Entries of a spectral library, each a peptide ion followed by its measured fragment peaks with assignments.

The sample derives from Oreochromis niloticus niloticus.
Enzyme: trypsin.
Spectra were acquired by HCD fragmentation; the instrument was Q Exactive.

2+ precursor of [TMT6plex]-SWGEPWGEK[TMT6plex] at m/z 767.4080
	110.0714|144
	120.0809|75
	136.0757|113
	156.0763|38
	159.0915|69 <immonium W>
	173.1492|76
	175.1190|116
	175.1563|58
	176.1595|81
	186.1528|55
	188.1594|78
	230.1698|1000 <cleaved tag>
	248.1805|296
	289.2069|78 <a(1)>
	315.2589|94
	317.2018|210 <b(1)>
	343.2539|85
	376.2753|349 <y(1)>
	457.2978|67
	463.3076|66
	471.3138|35
	475.2863|51 <a(2)>
	503.2814|57 <b(2)>
	505.3198|47 <y(2)>
	506.8121|39
	555.3379|37
	560.3026|78 <b(3)>
	560.3967|37
	562.3397|140 <y(3)>
	661.3511|121 <a(4)>
	689.3453|241 <b(4)>
	745.4782|36
	758.8989|42 <precursor-NH3++>
	845.4708|310 <y(5)>
	1031.5323|66 <y(7)>
	1076.6333|39
	1217.6130|46 <y(8)>
	1375.6594|36
	1376.6714|104
	1377.6714|118
Confidence: near certain

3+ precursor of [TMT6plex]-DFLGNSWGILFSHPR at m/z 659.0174
	102.0552|62
	110.0714|242 <immonium H>
	120.0808|335 <immonium F>
	132.0807|131
	136.0755|102
	143.1178|71
	159.0915|1000 <immonium W>
	175.1188|204 <y(1)>
	230.1698|307 <cleaved tag>
	248.1804|81
	255.1447|128 <y(2)-NH3>
	272.1714|250 <y(2)>
	345.1969|120 <b(1)>
	376.2752|299
	409.2304|71 <y(3)>
	464.2699|62 <a(2)>
	477.3231|166
	492.2652|202 <b(2)>
	496.2624|211 <y(4)>
	536.3060|98
	588.3166|60
	590.4074|71
	605.3489|212 <b(3)>
	635.3754|56
	643.3294|306 <y(5)>
	662.3702|178 <b(4)>
	690.3762|103
	701.4026|149
	748.4197|55 <a(5)>
	756.4147|350 <y(6)>
	776.4142|238 <b(5)>
	803.4617|75
	814.4846|66
	835.4493|77 <a(6)>
	845.4326|81 <b(6)-H2O>
	863.4449|233 <b(6)>
	869.4980|84 <y(7)>
	926.5198|315 <y(8)>
	977.4877|80
	1106.5450|130 <b(8)>
Confidence: near certain

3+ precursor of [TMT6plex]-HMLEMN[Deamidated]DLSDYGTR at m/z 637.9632
	102.0554|201 <immonium E>
	104.0533|1000 <immonium M>
	136.0758|134 <immonium Y>
	173.1498|92
	175.1191|206 <y(1)>
	201.1236|83 <internal LS>
	230.1703|745 <cleaved tag>
	231.0612|111 <internal N[Deamidated]D>
	249.6385|177 <b(2)++>
	292.1831|243
	306.1806|179 <b(3)++>
	331.2183|96
	333.1883|131 <y(3)>
	339.2345|119 <a(1)>
	362.1022|85 <internal MN[Deamidated]D>
	367.2295|985 <b(1)>
	368.2220|125
	370.7020|441 <b(4)++>
	376.2761|203
	433.7419|184
	463.3083|242
	469.2604|206
	470.2764|85 <a(2)>
	496.2521|752 <y(4)>
	498.2704|886 <b(2)>
	504.7790|87
	562.3771|112
	611.2795|178 <y(5)>
	611.3552|374 <b(3)>
	698.3117|471 <y(6)>
	712.4023|92 <a(4)>
	740.3977|553 <b(4)>
	805.4632|121
	811.3957|331 <y(7)>
	926.4230|191 <y(8)>
	1041.4496|382 <y(9)>
	1101.4929|100 <b(7)>
	1115.6194|131
	1116.6205|178
	1172.4913|114 <y(10)>
Confidence: near certain

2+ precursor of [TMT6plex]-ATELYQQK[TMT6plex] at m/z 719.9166
	110.0714|89
	136.0758|50 <immonium Y>
	173.1496|64
	175.1190|52
	175.1562|99
	176.1595|129
	186.1532|53
	188.1594|110
	230.1698|1000 <cleaved tag>
	248.1804|206
	273.2119|120 <a(1)>
	287.1907|83
	301.2071|101 <b(1)>
	303.2227|106
	331.2174|374
	376.2750|260 <y(1)>
	388.2406|53
	402.2561|67 <b(2)>
	404.2713|53
	432.2647|161
	458.2596|68
	473.3306|55
	489.2869|285
	504.3344|103 <y(2)>
	531.2979|154 <b(3)>
	574.3757|197
	602.3707|381
	620.3818|135
	632.3954|63 <y(3)>
	644.3820|116 <b(4)>
	701.4369|94
	710.9129|50 <precursor-H2O++>
	711.4119|71 <precursor-NH3++>
	795.4593|110 <y(4)>
	807.4453|85 <b(5)>
	908.5374|63 <y(5)>
	935.5058|62 <b(6)>
	1138.6270|52 <y(7)>
	1280.6986|112
	1281.7025|134
Confidence: near certain

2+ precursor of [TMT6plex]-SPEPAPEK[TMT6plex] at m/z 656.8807
	110.0717|1000
	175.1566|69
	176.1599|74
	178.1342|119
	188.1601|82
	215.1394|115
	223.1556|53
	227.1031|61
	230.1704|824 <cleaved tag>
	239.1141|134
	243.1344|143
	251.1507|162
	289.2079|153 <a(1)>
	301.6896|67
	317.2028|427 <b(1)>
	358.1614|387
	366.1776|56
	376.2763|587 <y(1)>
	412.2537|331
	421.2595|197
	468.7956|78
	475.3453|315
	515.3032|69 <a(3)>
	543.2986|209 <b(3)>
	580.3105|134
	586.3763|81
	602.3723|343 <y(3)>
	603.4083|339
	608.3040|86
	647.3743|84
	647.8749|139 <precursor-H2O++>
	686.4407|52
	704.4520|637
	711.3890|76 <b(5)>
	770.4623|306 <y(5)>
	841.5110|146
	996.5577|173 <y(7)>
	1155.6277|247
	1157.6317|60
	1159.5521|52
Confidence: very likely

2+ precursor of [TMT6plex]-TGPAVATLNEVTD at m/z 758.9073
	102.0555|138 <immonium E>
	110.0718|247
	155.0819|146 <internal GP>
	187.1447|147 <internal TL-CO>
	201.1239|328 <internal VT>
	215.1394|120 <internal TL>
	216.0984|133 <internal NE-CO>
	226.0827|260 <internal NE-H2O>
	228.1348|198 <internal LN>
	230.1707|886 <cleaved tag>
	235.0930|533 <y(2)>
	244.0934|601 <internal NE>
	248.1813|118
	328.2032|305
	329.1828|120 <internal TLN>
	331.2187|123 <b(1)>
	343.1622|115 <internal NEV>
	343.2550|239
	357.1774|131 <internal LNE>
	363.7218|268
	376.2766|388
	405.2405|595
	414.2458|284
	447.7848|162
	456.3396|148
	461.7830|236
	475.3453|128
	528.3362|126 <a(4)>
	556.3311|707 <b(4)>
	592.3313|486
	627.4049|282 <a(5)>
	655.3999|1000 <b(5)>
	689.4448|121
	726.4372|799 <b(6)>
	809.4743|506 <b(7)-H2O>
	827.4844|712 <b(7)>
	922.5570|119 <b(8)-H2O>
	940.5684|271 <b(8)>
	1054.6117|157 <b(9)>
	1183.6547|271 <b(10)>
Confidence: near certain